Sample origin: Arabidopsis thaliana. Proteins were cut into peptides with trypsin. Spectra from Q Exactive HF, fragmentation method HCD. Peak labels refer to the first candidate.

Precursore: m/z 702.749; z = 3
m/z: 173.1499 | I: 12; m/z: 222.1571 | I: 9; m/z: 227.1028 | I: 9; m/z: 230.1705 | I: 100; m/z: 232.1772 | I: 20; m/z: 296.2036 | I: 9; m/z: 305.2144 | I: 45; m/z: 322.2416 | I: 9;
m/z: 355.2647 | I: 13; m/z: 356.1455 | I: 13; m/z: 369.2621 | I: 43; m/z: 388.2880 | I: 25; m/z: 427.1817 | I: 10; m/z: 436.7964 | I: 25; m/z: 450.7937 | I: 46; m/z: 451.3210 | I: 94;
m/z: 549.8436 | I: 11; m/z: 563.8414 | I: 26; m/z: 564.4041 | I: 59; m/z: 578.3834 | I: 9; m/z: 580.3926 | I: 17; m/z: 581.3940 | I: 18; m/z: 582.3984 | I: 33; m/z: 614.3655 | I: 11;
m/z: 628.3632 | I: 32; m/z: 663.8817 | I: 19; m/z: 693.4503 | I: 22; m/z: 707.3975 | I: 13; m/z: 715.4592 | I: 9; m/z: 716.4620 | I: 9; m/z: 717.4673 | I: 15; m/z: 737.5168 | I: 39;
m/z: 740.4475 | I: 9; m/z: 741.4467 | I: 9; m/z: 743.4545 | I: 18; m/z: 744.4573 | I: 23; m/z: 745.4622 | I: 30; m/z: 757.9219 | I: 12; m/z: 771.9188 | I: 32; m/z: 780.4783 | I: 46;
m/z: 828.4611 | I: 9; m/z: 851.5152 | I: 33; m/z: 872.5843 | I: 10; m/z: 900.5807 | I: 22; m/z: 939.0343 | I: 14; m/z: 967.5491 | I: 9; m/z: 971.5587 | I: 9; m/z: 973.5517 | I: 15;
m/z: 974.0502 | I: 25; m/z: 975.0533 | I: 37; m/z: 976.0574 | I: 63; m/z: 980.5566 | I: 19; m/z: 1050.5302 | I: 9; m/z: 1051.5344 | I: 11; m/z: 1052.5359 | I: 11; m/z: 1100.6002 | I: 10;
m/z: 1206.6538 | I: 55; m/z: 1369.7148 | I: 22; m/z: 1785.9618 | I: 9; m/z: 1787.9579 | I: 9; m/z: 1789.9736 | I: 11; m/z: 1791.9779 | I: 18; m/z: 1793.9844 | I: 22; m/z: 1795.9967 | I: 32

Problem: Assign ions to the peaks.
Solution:
451.3210 y1
564.4041 y2
693.4503 y3
780.4783 y4
851.5152 y5
980.5566 y6
1206.6538 y8
1369.7148 y9
737.5168 b1
369.2621 b1^2+
900.5807 b2
450.7937 b2^2+
563.8414 b4^2+
628.3632 b5^2+
663.8817 b6^2+
707.3975 b7^2+
771.9188 b8^2+
828.4611 b9^2+
872.5843 a2
227.1028 internal PE
356.1455 internal PEE
427.1817 internal PEEA
305.2144 whole tag

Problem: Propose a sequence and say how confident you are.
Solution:
* [+304.2071]-K[+304.2071]YPEEASELK[+304.2071]: 0.99